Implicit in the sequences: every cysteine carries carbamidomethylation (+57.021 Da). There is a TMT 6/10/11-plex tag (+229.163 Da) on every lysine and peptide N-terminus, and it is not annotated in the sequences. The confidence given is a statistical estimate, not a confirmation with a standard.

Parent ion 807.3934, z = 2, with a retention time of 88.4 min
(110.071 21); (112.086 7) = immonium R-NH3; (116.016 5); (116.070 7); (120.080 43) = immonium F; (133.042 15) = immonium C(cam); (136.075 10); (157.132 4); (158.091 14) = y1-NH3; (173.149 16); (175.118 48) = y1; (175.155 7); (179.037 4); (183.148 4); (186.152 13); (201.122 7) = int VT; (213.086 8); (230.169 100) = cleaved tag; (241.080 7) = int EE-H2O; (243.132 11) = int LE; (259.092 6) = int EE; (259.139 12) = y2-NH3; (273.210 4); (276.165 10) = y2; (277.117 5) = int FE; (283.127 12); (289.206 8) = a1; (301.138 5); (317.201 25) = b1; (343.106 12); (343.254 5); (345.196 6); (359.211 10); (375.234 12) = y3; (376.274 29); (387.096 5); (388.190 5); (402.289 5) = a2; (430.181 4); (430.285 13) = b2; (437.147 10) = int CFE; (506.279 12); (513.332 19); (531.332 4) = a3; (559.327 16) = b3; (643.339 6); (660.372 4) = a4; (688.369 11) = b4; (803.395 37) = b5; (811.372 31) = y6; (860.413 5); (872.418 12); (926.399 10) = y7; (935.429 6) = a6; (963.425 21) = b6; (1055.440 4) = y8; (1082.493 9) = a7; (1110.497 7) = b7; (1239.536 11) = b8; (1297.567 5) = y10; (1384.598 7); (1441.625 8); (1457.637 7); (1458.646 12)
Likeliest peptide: SLEEDCFEVTR
Estimated probability: 90%
Mods: only the fixed ones; Elemental formula: C65[13C]4H109N16[15N]O25S; Monoisotopic mass: 1612.7606 Da; Precursor error: +7.2 ppm; Explained intensity: 65%; Protein: Unconventional myosin-XIX (MYO19, Q96H55); Measured neutral mass: 1612.772 Da; Order not shown by the fragments: none

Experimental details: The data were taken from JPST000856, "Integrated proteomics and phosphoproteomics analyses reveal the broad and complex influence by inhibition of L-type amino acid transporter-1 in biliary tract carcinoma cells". Sample origin: Homo sapiens. Sample conditions: strain: HuCCT1; material: biliary tract cancer cells; extract: whole proteome. Protein cleavage by trypsin. Instrument used: Q Exactive.